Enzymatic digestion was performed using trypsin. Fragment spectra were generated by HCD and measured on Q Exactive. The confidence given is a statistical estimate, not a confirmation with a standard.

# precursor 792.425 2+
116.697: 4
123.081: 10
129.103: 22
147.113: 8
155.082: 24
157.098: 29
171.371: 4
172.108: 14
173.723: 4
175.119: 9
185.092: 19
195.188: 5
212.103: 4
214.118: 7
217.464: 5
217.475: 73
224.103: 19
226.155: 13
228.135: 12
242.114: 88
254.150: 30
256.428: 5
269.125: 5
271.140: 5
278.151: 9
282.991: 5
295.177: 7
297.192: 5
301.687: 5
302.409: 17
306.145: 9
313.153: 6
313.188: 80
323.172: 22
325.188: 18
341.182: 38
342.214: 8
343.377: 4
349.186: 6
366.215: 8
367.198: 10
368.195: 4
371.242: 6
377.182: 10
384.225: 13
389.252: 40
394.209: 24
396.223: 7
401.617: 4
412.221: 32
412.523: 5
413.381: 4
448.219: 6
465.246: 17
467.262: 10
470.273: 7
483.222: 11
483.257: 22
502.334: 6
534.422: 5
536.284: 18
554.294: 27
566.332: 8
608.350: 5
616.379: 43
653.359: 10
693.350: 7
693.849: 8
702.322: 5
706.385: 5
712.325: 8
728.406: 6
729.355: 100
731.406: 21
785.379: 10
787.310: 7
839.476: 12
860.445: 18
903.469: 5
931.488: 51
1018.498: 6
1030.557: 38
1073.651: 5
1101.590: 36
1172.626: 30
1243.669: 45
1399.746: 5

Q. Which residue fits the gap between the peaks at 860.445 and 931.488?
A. A difference of 71.043 is observed; it matches alanine (A), residue mass 71.037.

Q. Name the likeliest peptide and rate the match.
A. SPGVAAAVAEDGGLK(+114.04)K (99%)

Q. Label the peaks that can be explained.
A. 129.103 y1-H2O; 147.113 y1; 155.082 int(PG); 157.098 a2; 185.092 b2; 214.118 a3; 224.103 b3-H2O; 228.135 int(GVA); 242.114 b3; 254.150 int(PGV); 313.188 a4; 323.172 b4-H2O; 325.188 int(PGVA); 341.182 b4; 371.242 y2-H2O; 384.225 a5; 389.252 y2; 394.209 b5-H2O; 396.223 int(PGVAA); 412.221 b5; 465.246 b6-H2O; 467.262 int(PGVAAA); 470.273 int(GGLK(+114.04)); 483.257 b6; 502.334 y3; 536.284 b7-H2O; 554.294 b7; 616.379 y5; 653.359 b8; 706.385 b9-H2O; 731.406 y6; 860.445 y7; 931.488 y8; 1030.557 y9; 1101.590 y10; 1172.626 y11; 1243.669 y12; 1399.746 y14

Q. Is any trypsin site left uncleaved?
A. None present.

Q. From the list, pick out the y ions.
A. y1, y2, y3, y5, y6, y7, y8, y9, y10, y11, y12 and y14.

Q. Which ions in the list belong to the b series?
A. b2, b3, b4, b5, b6, b7 and b8.